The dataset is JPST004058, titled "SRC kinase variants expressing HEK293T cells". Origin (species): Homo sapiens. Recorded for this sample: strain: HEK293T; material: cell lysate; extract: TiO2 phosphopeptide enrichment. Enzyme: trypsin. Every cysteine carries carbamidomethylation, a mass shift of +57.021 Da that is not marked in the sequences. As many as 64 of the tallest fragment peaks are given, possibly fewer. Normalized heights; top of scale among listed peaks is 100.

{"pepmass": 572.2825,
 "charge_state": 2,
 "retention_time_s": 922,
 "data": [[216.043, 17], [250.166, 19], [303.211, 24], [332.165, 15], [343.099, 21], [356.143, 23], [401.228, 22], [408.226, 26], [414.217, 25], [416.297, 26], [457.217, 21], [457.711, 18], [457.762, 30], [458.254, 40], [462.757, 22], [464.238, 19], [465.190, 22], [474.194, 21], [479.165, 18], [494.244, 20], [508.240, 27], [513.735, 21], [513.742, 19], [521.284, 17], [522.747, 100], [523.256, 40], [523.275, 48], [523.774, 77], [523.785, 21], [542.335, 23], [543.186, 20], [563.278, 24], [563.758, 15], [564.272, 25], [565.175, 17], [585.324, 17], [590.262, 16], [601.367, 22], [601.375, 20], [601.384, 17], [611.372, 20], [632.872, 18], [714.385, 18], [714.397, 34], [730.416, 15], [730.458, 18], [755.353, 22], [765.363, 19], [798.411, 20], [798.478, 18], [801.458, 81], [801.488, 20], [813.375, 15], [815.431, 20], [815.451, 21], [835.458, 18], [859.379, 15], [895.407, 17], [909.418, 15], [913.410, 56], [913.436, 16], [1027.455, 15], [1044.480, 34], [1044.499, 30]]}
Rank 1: VY(+79.97)AENAIRK, 99%
Precursor mass error: +1.7 ppm; Backbone bonds with an ion: 6 of 8; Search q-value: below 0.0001; Protein match: Charged multivesicular body protein 1a (CHMP1A, Q9HD42); Position in protein: 47-55; Precursor neutral mass: 1142.550 Da
Peak annotations: {"Imm-Y(ph)": 216.043, "y2": 303.211, "b2": 343.099, "y7²⁺": 401.228, "y3": 416.297, "y8-H2O²⁺": 513.742, "y8²⁺": 522.747, "b4": 543.186, "precursor-H2O²⁺": 563.278, "precursor-NH3²⁺": 563.758, "y5": 601.375, "y6": 730.416, "y7": 801.458, "y8-NH3": 1027.455, "y8": 1044.480}